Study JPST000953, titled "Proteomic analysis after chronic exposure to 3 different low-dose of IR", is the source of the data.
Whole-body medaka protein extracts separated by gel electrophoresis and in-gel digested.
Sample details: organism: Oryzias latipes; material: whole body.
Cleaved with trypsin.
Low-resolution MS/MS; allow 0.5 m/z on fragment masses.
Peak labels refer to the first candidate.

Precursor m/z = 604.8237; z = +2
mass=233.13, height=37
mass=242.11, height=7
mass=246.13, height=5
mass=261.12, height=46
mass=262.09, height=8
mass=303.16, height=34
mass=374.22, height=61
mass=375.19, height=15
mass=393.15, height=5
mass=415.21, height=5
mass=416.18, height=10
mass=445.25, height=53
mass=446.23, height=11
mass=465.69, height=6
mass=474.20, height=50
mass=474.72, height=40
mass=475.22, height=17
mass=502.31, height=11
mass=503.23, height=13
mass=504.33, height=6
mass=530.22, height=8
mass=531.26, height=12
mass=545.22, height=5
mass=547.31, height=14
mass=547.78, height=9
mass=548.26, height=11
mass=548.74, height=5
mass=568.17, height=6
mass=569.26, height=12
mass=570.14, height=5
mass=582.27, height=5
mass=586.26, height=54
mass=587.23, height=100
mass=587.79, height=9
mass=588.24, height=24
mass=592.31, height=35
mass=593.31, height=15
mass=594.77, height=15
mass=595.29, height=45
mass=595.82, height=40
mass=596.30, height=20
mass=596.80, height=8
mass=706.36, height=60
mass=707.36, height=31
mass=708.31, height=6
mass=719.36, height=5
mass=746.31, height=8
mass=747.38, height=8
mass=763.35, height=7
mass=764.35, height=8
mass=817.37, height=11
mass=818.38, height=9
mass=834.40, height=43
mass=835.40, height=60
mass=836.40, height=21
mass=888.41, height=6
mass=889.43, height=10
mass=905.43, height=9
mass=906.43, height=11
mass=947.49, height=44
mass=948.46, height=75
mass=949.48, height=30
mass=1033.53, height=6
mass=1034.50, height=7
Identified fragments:
948.46 → y9
374.22 → y4 or b3
706.36 → y7
835.40 → y8
445.25 → y5
261.12 → b2
474.72 → y9^2+
595.82 → precursor-H2O^2+
233.13 → a2
592.31 → y6
303.16 → y3
707.36 → y7 iso1
949.48 → y9 iso1
836.40 → y8 iso1
593.31 → y6 iso1
503.23 → b4
446.23 → y5 iso1
906.43 → b8
817.37 → b7-H2O
889.43 → b8-NH3
764.35 → b6
747.38 → b6-NH3
746.31 → b6-H2O
1034.50 → b10
888.41 → b8-H2O
504.33 → b4 iso1
246.13 → y2
Putative peptide: LFLQ[+0.9840]NFAAGAR
Probability correct: 30%
Could also be: something else 70%